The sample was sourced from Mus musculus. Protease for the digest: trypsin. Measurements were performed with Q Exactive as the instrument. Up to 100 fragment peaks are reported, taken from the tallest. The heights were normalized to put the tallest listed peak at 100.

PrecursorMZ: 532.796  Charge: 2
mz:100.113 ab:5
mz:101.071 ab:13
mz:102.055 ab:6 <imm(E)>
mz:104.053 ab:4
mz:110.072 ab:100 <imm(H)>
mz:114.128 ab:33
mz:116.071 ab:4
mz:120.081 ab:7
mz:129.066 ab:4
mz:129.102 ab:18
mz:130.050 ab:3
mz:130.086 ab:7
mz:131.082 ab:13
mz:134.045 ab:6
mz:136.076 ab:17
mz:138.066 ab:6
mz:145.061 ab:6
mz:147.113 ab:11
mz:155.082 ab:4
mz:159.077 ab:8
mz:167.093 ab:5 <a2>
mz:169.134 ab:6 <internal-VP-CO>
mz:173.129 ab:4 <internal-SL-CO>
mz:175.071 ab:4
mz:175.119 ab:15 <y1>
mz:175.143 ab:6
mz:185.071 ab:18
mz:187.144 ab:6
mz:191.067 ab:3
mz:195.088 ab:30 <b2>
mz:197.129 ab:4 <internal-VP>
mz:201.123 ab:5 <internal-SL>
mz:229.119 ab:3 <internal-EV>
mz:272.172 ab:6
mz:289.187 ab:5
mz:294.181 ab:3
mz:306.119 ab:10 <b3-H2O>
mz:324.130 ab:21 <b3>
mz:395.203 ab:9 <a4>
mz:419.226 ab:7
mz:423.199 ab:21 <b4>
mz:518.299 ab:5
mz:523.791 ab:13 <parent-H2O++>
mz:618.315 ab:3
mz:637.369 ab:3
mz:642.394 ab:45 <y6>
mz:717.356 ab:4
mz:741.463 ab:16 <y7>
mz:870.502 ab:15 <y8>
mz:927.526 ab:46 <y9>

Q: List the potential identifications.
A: {"HGEVPVSLAR": "99%"}

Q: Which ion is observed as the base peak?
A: Ion: imm(H). m/z: 110.072. Corresponds to the immonium ion of histidine.

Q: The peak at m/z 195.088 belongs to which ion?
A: It is b2 at m/z 195.088: the first 2 residues (HG), charge 1+.

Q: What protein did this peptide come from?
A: Spectrin beta chain (Sptbn2, Q68FG2), residues 2271 to 2280.